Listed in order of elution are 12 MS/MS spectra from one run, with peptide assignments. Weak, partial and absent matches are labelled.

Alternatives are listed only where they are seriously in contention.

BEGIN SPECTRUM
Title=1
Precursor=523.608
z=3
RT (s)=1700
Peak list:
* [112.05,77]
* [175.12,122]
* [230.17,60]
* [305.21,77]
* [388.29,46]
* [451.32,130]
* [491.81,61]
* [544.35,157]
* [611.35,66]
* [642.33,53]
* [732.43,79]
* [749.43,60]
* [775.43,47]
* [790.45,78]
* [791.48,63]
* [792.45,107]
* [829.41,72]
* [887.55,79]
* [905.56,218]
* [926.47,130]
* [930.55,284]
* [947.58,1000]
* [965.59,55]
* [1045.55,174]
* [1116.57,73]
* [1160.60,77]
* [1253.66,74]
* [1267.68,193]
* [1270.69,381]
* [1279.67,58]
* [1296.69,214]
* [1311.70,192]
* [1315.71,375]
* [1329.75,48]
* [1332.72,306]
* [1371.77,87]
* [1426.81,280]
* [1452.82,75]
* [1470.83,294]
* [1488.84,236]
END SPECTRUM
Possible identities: {"[+304.2071]-RT[+79.9663]TSQC[+57.0215]K[+304.2071]": "65%", "[+304.2071]-RTTS[+79.9663]QC[+57.0215]K[+304.2071]": "20%", "[+304.2071]-RTT[+79.9663]SQC[+57.0215]K[+304.2071]": "5%"}
Positional isomers that this scan does not fully resolve.
Protein: Uridine-cytidine kinase-like 1 (Uckl1, Q91YL3)
Location: 60-66
Ions assigned for the first candidate:
tag ion	305.21
y1	451.32
b2-H3PO4	544.35
y2	611.35
b2	642.33
b4-H3PO4	732.43

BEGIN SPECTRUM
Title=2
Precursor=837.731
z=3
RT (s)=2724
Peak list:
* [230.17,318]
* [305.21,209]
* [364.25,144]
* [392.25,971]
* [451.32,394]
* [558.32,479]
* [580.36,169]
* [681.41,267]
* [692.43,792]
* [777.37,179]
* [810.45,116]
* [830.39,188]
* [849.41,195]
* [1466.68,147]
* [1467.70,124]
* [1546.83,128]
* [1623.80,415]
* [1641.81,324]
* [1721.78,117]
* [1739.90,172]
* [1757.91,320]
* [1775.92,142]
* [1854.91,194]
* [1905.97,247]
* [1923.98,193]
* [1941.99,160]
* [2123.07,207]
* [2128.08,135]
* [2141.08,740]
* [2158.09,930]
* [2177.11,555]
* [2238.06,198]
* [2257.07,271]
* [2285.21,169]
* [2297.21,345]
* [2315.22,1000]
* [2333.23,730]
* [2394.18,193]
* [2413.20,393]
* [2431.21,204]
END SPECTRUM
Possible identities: {"[+304.2071]-SPS[+79.9663]PDSAASRPQSS[+79.9663]PGSK[+304.2071]": "40%", "[+304.2071]-SPS[+79.9663]PDSAASRPQS[+79.9663]SPGSK[+304.2071]": "5%", "[+304.2071]-SPS[+79.9663]PDS[+79.9663]AASRPQSSPGSK[+304.2071]": "5%"}
Positional isomers that this scan does not fully resolve.
Ions assigned for the first candidate:
tag ion	305.21
a1	364.25
b1	392.25
y1	451.32
b3-H3PO4	558.32
y4	692.43
y11-H2O	1467.70
b14-H3PO4	1721.78
y15-H3PO4	1757.91

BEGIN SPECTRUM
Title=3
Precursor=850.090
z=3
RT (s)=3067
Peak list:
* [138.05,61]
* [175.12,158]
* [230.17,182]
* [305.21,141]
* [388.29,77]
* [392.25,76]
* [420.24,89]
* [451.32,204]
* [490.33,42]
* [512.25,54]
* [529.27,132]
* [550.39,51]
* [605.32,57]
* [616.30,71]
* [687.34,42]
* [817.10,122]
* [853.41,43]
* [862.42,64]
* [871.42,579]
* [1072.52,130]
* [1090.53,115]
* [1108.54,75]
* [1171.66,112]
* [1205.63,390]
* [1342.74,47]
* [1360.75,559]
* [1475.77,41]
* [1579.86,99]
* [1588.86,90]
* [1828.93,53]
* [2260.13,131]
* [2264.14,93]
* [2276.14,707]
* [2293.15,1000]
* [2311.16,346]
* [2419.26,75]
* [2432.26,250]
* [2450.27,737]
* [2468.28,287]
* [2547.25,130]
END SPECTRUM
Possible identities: {"[+304.2071]-SGSS[+79.9663]QELDGK[+304.2071]PSASPQER": "50%", "[+304.2071]-SGS[+79.9663]SQELDGK[+304.2071]PSASPQER": "40%", "[+304.2071]-S[+79.9663]GSSQELDGK[+304.2071]PSASPQER": "5%"}
Positional isomers that this scan does not fully resolve.
Protein: Serine/arginine repetitive matrix protein 2 (Srrm2, Q8BTI8)
Location: 1495-1512
Ions assigned for the first candidate:
y1	175.12
tag ion	305.21
b1	392.25
y4-NH3	512.25
y4	529.27
b4-H3PO4	605.32
y5	616.30
y6	687.34
y8-H2O	853.41
b6-H3PO4	862.42
y8	871.42
b8-H3PO4	1090.53
y10-H2O	1342.74
y10	1360.75
y11	1475.77
b10-H3PO4	1579.86
y12	1588.86
y14-NH3	1828.93

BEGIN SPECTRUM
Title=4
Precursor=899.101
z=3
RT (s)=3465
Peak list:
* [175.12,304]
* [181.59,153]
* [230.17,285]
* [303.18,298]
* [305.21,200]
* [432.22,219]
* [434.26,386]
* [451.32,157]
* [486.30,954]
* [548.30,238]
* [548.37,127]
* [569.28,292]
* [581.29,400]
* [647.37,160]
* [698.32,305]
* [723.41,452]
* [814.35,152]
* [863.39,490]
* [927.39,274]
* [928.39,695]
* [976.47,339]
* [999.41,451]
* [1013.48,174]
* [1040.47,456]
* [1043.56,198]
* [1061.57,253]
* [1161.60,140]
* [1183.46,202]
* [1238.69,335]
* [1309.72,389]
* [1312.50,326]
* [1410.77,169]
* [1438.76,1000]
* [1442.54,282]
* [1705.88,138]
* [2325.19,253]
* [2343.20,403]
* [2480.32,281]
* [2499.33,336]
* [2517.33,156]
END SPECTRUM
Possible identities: {"[+304.2071]-K[+304.2071]ENEEAEPS[+79.9663]TAPGT[+79.9663]PTLR": "70%", "[+304.2071]-K[+304.2071]ENEEAEPST[+79.9663]APGT[+79.9663]PTLR": "20%"}
Positional isomers that this scan does not fully resolve.
Protein: ATP-binding cassette sub-family C member 4 (Abcc4, E9Q236)
Location: 633-650
Ions assigned for the first candidate:
y1	175.12
tag ion	305.21
y4	486.30
y7-H3PO4	723.41
b5	1238.69
b6	1309.72
a7	1410.77
b7	1438.76
b10-H3PO4	1705.88

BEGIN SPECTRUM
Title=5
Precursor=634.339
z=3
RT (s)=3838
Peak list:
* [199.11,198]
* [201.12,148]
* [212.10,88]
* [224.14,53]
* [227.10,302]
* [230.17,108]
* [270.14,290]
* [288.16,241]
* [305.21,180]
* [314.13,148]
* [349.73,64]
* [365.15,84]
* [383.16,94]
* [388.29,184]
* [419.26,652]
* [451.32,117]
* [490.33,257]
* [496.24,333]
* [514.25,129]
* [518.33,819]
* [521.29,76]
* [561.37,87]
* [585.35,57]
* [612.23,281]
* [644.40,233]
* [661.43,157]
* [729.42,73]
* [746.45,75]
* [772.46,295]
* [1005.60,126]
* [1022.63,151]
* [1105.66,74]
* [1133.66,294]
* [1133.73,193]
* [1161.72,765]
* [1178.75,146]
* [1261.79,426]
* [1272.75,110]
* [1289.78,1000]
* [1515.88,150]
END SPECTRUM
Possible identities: {"[+304.2071]-NVPNK[+304.2071]QPESS[+79.9663]L": "85%", "[+304.2071]-NVPNK[+304.2071]QPES[+79.9663]SL": "15%"}
Positional isomers that this scan does not fully resolve.
Bonds covered: 6 of 10
Protein: Proton-coupled zinc antiporter SLC30A1 (Slc30a1, Q60738)
Location: 493-503
Ions assigned for the first candidate:
PE-CO internal	199.11
y2-H3PO4	201.12
PN internal	212.10
PE internal	227.10
y3-H3PO4	288.16
tag ion	305.21
PES internal	314.13
b1	419.26
a2	490.33
y5-H3PO4	514.25
b2	518.33
K[+304.2071]Q internal	561.37
y5	612.23
PNK[+304.2071] internal	644.40
b4	729.42
PNK[+304.2071]Q internal	772.46
a5	1133.73
b5	1161.72
a6	1261.79
b6-NH3	1272.75
b6	1289.78
b8	1515.88

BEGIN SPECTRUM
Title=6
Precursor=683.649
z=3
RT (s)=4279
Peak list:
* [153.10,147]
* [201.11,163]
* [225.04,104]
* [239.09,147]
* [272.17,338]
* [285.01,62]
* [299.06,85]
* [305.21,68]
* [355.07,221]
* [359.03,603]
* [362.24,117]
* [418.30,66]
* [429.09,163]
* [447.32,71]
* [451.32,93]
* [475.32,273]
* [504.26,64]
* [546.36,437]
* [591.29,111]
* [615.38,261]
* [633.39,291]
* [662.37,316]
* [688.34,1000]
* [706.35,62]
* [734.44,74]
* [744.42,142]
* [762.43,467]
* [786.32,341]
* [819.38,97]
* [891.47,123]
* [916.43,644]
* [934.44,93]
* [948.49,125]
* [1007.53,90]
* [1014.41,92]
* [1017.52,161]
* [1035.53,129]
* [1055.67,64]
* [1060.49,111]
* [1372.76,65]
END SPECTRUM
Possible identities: {"[+304.2071]-GIASEEGSPMPSYS[+79.9663]PR": "95%"}
Bonds covered: 10 of 15
Protein: Centrosome-associated protein 350 (Cep350, E9Q309)
Location: 1917-1932
Ions assigned:
y2	272.17
tag ion	305.21
b1	362.24
a2	447.32
b2	475.32
y4-H3PO4	504.26
b3	546.36
y5-H3PO4	591.29
b4-H2O	615.38
b4	633.39
y6-H3PO4	688.34
a5	734.44
b5-H2O	744.42
b5	762.43
y6	786.32
y7-H3PO4	819.38
b6	891.47
y8-H3PO4	916.43
b7	948.49
a8	1007.53
y8	1014.41
b8-H2O	1017.52
b8	1035.53
y10-H3PO4	1060.49

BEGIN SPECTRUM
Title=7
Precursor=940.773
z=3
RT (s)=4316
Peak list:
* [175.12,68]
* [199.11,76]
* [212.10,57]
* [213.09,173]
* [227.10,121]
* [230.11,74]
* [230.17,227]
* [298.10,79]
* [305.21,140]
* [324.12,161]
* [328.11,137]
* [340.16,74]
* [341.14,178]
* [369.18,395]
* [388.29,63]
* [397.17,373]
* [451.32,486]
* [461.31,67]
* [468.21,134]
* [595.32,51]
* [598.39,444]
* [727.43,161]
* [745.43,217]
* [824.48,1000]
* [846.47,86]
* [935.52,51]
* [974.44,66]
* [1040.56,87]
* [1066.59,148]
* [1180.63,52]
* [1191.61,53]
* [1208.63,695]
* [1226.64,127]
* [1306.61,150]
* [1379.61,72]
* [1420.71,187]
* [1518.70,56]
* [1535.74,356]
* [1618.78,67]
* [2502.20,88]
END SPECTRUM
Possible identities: {"[+304.2071]-RSQS[+79.9663]TTFNPDDM[+15.9949]SEPEFK[+304.2071]": "30%", "[+304.2071]-RS[+79.9663]QSTTFNPDDM[+15.9949]SEPEFK[+304.2071]": "25%", "[+304.2071]-RSQSTT[+79.9663]FNPDDM[+15.9949]SEPEFK[+304.2071]": "20%", "[+304.2071]-RSQST[+79.9663]TFNPDDM[+15.9949]SEPEFK[+304.2071]": "15%"}
Positional isomers that this scan does not fully resolve.
Protein: Liprin-beta-1 (Ppfibp1, Q8C8U0)
Location: 557-574
Ions assigned for the first candidate:
EP-CO internal	199.11
NP internal	212.10
PD internal	213.09
EP internal	227.10
tag ion	305.21
PDD internal	328.11
y1	451.32
b1	461.31
y2	598.39
y3	727.43
b4-H3PO4	745.43
y4	824.48
b5-H3PO4	846.47
y5-H2O	935.52
y6	1040.56
b8-H3PO4	1208.63
b8	1306.61
b10-H3PO4	1420.71
b11-H3PO4	1535.74

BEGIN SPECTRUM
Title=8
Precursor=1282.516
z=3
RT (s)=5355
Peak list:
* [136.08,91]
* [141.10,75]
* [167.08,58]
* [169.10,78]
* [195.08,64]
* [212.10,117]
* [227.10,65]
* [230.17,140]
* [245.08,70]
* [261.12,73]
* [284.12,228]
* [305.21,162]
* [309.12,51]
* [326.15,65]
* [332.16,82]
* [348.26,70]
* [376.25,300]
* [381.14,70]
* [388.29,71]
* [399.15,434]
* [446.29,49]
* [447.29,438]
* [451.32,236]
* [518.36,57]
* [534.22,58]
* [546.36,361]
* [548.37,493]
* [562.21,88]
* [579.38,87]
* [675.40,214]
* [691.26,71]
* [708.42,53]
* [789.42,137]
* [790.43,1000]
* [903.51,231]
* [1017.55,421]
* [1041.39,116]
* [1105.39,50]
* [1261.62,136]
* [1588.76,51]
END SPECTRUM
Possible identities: {"[+42.0106]-SYPADDYESEAAYDPYAYPGDYDM[+15.9949]HT[+79.9663]GDPK[+304.2071]": "40%", "[+42.0106]-SYPADDYESEAAYDPYAY[+79.9663]PGDYDM[+15.9949]HTGDPK[+304.2071]": "5%"}
Positional isomers that this scan does not fully resolve.
Ions assigned for the first candidate:
Y immonium	136.08
tag ion	305.21
y1	451.32
y2	548.37
b6	691.26

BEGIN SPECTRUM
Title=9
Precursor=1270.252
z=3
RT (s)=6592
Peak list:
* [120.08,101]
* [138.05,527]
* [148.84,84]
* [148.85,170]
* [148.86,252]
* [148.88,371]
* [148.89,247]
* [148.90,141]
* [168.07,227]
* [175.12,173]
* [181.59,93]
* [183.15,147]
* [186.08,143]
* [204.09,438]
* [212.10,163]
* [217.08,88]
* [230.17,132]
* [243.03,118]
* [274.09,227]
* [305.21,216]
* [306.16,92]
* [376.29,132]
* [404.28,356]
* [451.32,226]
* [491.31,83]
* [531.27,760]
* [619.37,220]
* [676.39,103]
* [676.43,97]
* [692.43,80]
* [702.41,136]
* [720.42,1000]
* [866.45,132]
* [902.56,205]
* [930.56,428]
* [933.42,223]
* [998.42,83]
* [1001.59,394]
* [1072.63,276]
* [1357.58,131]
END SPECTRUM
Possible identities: {"[+304.2071]-VSQTPIAAGTGPNFSLSDLESSSYYSM[+15.9949]S[+79.9663]PGAMR": "40%", "[+304.2071]-VSQTPIAAGTGPNFSLSDLESSSYYS[+79.9663]M[+15.9949]SPGAMR": "10%", "[+304.2071]-VSQTPIAAGTGPNFSLSDLESS[+79.9663]SYYSM[+15.9949]SPGAMR": "5%", "[+304.2071]-VSQTPIAAGTGPNFSLSDLES[+79.9663]SSYYSM[+15.9949]SPGAMR": "5%"}
Positional isomers that this scan does not fully resolve.
Ions assigned for the first candidate:
F immonium	120.08
y1	175.12
PN internal	212.10
ES internal	217.08
tag ion	305.21
y2	306.16
a1	376.29
b1	404.28
b2	491.31
y5	531.27
b3	619.37
a4	692.43
b4-H2O	702.41
b4	720.42
a6	902.56
b6	930.56
b7	1001.59
b8	1072.63

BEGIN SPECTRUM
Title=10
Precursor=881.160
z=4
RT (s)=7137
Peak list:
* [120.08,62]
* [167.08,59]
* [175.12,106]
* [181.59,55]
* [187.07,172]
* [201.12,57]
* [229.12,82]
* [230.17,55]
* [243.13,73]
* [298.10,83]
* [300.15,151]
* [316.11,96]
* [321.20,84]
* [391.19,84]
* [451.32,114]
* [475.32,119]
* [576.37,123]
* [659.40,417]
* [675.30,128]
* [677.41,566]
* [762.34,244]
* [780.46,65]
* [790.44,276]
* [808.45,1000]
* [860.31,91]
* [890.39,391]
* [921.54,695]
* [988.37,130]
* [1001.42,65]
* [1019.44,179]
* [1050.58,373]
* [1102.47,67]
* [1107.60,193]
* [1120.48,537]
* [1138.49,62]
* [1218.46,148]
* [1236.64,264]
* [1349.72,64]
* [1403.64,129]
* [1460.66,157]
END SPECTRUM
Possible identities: {"[+304.2071]-GITTMIEGELGEVEAEGPSVTEGASSQS[+79.9663]SER": "60%", "[+304.2071]-GITTMIEGELGEVEAEGPSVTEGASS[+79.9663]QSSER": "30%", "[+304.2071]-GITTMIEGELGEVEAEGPSVTEGASSQSS[+79.9663]ER": "5%"}
Positional isomers that this scan does not fully resolve.
Protein: Protein MON2 homolog (Mon2, Q80TL7)
Location: 497-527
Ions assigned for the first candidate:
y1	175.12
EG internal	187.07
VT internal	201.12
EV internal	229.12
IE internal	243.13
EGE-H2O internal	298.10
IEG internal	300.15
EGE internal	316.11
y3	391.19
b2	475.32
b3	576.37
b4-H2O	659.40
y6-H3PO4	675.30
b4	677.41
y7-H3PO4	762.34
a5	780.46
b5-H2O	790.44
b5	808.45
y7	860.31
y9-H3PO4	890.39
b6	921.54
y9	988.37
y10-H3PO4	1019.44
b7	1050.58
b8	1107.60
y11-H3PO4	1120.48
y11	1218.46
b9	1236.64
b10	1349.72
y14-H3PO4	1403.64
y15-H3PO4	1460.66

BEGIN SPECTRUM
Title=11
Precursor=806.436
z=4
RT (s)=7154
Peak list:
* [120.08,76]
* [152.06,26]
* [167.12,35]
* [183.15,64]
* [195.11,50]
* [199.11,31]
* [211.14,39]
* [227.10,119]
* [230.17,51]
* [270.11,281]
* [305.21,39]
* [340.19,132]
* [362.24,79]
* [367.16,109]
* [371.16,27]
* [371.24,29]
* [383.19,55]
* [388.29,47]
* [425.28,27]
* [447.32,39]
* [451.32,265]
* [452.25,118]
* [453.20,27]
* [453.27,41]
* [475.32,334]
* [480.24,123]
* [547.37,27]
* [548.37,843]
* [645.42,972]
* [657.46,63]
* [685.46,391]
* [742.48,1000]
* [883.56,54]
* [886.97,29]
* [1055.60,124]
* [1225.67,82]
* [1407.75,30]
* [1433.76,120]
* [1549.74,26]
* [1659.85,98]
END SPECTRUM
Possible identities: {"[+304.2071]-GIPLPTGDTS[+79.9663]PEPELLPGDPLPPPK[+304.2071]": "80%", "[+304.2071]-GIPLPTGDT[+79.9663]SPEPELLPGDPLPPPK[+304.2071]": "10%"}
Positional isomers that this scan does not fully resolve.
Protein: Eukaryotic translation initiation factor 3 subunit G (Eif3g, Q9Z1D1)
Location: 33-57
Ions assigned for the first candidate:
PP-CO internal	167.12
IP-CO internal	183.15
PP internal	195.11
PT internal	199.11
IP internal	211.14
PE internal	227.10
PGD internal	270.11
tag ion	305.21
PEL internal	340.19
b1	362.24
PGDP internal	367.16
PTGD internal	371.16
LPGD internal	383.19
a2	447.32
y1	451.32
PEPE internal	453.20
PELL internal	453.27
b2	475.32
PGDPL internal	480.24
y2	548.37
y3	645.42
a4	657.46
b4	685.46
y4	742.48
b6	883.56
b8	1055.60
b10-H3PO4	1225.67
b12	1549.74

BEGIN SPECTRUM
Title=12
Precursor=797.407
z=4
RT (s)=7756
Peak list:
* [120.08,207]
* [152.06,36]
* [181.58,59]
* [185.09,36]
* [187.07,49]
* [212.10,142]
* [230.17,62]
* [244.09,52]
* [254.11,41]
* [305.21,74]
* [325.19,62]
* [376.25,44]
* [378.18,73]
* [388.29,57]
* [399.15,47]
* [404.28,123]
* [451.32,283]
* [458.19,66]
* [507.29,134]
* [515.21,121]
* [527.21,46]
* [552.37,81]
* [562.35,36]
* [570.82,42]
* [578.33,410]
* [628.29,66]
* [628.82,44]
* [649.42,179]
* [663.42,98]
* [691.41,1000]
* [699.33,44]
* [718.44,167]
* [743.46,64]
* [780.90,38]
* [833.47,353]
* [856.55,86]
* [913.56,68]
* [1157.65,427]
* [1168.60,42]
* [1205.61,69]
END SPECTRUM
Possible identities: {"[+304.2071]-AMALPSSGEGLAFFTFPNIDS[+79.9663]PTK[+304.2071]": "90%"}
Bonds covered: 8 of 23
Protein: Heme oxygenase 1 (Hmox1, P14901)
Location: 154-177
Ions assigned:
F immonium	120.08
PS internal	185.09
GE internal	187.07
PN internal	212.10
GEG internal	244.09
tag ion	305.21
PNI internal	325.19
b1	376.25
y1	451.32
PSSGE internal	458.19
b2	507.29
PSSGEG internal	515.21
y2	552.37
b3	578.33
y3	649.42
a4	663.42
b4	691.41
y4-H3PO4	718.44
y5-H3PO4	833.47
y8-H3PO4	1157.65
b10	1205.61

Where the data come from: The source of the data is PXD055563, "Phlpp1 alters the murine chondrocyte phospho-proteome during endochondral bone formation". Species: Mus musculus. Sample details: material: chondrocytes; extract: phosphopeptide enriched (Fe-NTA); fraction: 12. The proteins underwent trypsin digestion. Mass spectrometer: Orbitrap Fusion Lumos.